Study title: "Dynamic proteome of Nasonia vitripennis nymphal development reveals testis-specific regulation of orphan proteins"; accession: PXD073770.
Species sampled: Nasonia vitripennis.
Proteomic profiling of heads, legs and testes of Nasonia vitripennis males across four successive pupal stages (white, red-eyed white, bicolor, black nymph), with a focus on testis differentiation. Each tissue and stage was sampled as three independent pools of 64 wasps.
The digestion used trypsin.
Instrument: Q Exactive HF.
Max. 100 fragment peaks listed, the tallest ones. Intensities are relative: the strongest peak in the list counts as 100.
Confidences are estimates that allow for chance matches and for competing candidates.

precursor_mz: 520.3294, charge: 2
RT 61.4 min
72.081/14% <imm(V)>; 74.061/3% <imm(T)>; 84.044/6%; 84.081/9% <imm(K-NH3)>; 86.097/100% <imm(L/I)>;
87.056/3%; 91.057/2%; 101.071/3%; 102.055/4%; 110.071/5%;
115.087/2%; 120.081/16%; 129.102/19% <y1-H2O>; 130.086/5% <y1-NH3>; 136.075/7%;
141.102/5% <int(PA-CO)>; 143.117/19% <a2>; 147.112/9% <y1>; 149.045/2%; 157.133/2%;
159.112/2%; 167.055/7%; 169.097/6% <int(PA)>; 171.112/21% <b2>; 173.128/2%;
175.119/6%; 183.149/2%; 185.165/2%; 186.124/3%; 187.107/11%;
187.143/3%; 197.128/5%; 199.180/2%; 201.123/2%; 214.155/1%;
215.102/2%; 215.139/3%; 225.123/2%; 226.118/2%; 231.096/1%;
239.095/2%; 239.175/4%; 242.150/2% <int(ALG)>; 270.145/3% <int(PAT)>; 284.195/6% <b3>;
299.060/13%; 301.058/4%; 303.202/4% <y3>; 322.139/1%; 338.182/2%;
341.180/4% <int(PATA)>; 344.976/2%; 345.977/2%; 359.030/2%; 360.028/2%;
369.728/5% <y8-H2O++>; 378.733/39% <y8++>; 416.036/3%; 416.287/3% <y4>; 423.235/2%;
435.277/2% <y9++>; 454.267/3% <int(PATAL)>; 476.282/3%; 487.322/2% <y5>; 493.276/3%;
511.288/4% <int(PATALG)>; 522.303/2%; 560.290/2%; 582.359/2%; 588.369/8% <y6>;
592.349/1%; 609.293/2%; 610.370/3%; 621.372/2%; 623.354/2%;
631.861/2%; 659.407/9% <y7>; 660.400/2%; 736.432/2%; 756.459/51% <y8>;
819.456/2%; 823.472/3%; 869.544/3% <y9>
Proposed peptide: GIIPATALGVK
P(correct): 0.99
Next best: none
Formula: C48H86N12O13; Theoretical neutral mass: 1038.6437 Da; Intensity explained: 66%; Cleavages seen: 8 of 10; Organism: Nasonia vitripennis